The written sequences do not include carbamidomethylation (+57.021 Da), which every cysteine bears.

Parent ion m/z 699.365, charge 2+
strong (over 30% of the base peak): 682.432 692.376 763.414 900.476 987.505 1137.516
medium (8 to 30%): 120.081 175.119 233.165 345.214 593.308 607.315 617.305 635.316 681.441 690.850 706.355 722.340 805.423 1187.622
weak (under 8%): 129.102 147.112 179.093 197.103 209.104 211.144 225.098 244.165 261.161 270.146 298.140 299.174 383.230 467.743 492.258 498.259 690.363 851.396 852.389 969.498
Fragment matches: 175.119 (y1) | 492.258 (y4) | 593.308 (y5) | 692.376 (y6) | 763.414 (y7) | 900.476 (y8) | 987.505 (y9) | 1187.622 (y11) | 298.140 (b3) | 498.259 (b5) | 635.316 (b6) | 706.355 (b7) | 805.423 (b8) | 969.498 (y9-H2O) | 617.305 (b6-H2O) | 270.146 (a3) | 690.363 (p-H2O 2+) | 690.850 (p-NH3 2+) | 197.103 (int. SH-CO) | 209.104 (int. HA) | 225.098 (int. SH)
Potential peptides:
- [Gln->pyro-Glu]-QVSLSHAVTSMVR (99%)
Elemental formula: C59H100N18O19S
Theoretical neutral mass: 1396.7133 Da
Matched intensity: 69%
Bond coverage: 9 of 12
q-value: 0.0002
Protein's organism: Trichoplusia ni
Precursor neutral mass: 1396.715 Da

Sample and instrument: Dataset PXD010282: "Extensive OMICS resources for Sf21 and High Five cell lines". Species listed for the study: Spodoptera frugiperda and Trichoplusia ni. The digestion used trypsin. Fragments with a clear isotope pattern were recalculated as singly charged ions.